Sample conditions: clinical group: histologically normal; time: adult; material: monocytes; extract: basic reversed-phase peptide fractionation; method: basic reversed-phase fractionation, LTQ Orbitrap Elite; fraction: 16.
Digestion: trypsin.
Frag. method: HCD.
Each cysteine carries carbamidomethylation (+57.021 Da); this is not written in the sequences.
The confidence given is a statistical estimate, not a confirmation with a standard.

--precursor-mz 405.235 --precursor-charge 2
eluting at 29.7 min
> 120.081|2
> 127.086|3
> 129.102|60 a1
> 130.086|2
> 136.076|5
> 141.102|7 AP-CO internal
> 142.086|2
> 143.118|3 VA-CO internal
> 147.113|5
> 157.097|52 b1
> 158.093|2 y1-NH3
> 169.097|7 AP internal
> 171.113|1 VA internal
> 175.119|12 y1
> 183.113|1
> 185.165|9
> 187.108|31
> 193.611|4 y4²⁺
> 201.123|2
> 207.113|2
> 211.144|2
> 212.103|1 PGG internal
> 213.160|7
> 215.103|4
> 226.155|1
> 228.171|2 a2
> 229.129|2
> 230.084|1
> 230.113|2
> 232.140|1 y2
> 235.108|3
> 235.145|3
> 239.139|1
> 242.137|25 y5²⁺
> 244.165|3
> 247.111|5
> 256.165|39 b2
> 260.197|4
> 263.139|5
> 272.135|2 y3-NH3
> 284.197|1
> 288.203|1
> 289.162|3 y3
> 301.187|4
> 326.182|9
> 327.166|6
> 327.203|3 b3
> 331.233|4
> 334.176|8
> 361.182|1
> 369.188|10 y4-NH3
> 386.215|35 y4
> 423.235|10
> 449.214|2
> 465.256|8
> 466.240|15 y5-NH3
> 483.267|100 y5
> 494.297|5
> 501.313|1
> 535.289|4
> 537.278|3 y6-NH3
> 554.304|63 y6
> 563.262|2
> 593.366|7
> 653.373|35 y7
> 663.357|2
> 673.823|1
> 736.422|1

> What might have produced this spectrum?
{"[+43.0058]-IVAPPGGR": "99%"}